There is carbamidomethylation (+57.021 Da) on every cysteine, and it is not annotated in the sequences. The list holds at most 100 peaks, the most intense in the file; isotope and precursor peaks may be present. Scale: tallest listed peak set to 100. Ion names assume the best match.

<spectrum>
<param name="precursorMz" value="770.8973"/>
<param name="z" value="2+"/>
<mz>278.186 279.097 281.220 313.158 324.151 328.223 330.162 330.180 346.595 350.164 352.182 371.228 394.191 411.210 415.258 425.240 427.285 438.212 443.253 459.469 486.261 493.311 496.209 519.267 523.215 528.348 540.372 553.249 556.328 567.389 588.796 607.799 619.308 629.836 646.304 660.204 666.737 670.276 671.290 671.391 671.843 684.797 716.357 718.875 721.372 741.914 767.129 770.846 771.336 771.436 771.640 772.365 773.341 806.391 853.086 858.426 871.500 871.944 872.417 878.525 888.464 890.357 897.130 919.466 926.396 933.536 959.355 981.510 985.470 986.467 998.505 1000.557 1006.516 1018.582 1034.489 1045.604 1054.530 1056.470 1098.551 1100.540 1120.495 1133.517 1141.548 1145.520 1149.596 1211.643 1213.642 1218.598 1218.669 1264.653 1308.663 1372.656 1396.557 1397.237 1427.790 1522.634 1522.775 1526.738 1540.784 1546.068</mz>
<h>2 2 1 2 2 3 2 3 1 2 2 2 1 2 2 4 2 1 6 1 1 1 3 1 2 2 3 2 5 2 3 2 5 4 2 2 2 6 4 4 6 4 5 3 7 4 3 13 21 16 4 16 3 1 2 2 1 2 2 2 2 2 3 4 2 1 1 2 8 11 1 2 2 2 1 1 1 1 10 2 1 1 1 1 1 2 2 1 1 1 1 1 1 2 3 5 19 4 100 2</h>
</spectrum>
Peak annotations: 330.162 b3, 415.258 a4, 425.240 b4-H2O, 443.253 b4, 523.215 y4, 556.328 b5, 670.276 y5, 721.372 y11 2+, 871.500 b7, 985.470 y7, 1000.557 b8-H2O, 1018.582 b8, 1098.551 y8, 1211.643 y9, 1540.784 parent
Proposed sequence: VTELLK(hib)TFCESK, 0.85
Formula: C68H113N15O23S
Monoisotopic mass: 1539.7854 Da
Precursor mass error: -3.5 ppm
Bonds covered: 6 of 11
Protein: Syntaxin-binding protein 2 (Stxbp2, Q64324)
Residues: 303-314
Protein's organism: Mus musculus

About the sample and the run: The biological source of the sample is Mus musculus. Sample conditions: material: kidney. Digest: trypsin. The peptides were measured on timsTOF Pro. Where isotope peaks gave a fragment's charge, it was converted to its singly charged m/z.